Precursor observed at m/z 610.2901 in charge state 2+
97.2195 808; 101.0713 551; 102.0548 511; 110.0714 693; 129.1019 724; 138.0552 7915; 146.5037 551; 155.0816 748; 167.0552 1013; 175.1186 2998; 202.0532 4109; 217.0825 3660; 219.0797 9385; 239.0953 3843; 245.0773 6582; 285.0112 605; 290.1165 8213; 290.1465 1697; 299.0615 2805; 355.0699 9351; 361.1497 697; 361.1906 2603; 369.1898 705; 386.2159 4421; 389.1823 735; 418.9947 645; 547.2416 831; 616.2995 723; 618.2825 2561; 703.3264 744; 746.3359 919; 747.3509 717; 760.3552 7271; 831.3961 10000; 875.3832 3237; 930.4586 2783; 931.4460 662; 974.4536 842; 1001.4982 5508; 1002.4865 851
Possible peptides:
#1 AM(+15.99)AVAGSTEPGGR: very high, 99%
Mods: oxidation on M2; Molecular formula: C48H82N16O19S; Precursor error: -0.5 ppm; Matched intensity: 50%; Taxon: Myxococcus xanthus; Precursor neutral mass: 1218.566 Da; Residues whose order the peaks leave open: A1-M2, T8-E9, P10-G12
Identified fragments:
* 831.3961 = y9
* 219.0797 = b2
* 290.1165 = b3
* 760.3552 = y8
* 1001.4982 = y11
* 386.2159 = y4
* 175.1186 = y1
* 930.4586 = y10
* 361.1906 = a4
* 155.0816 = b2-CH4SO
* 703.3264 = y7
* 389.1823 = b4
* 616.2995 = y6
* 369.1898 = y4-NH3
* 102.0548 = immonium E

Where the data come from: Sample from Myxococcus xanthus DK 1622. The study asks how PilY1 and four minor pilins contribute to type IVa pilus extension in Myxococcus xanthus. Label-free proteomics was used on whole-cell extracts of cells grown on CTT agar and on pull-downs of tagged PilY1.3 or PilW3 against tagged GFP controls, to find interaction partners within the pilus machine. The sample: strain: DK1622 derivative. Digestion of the proteins employed trypsin. Analysis was carried out on Q Exactive.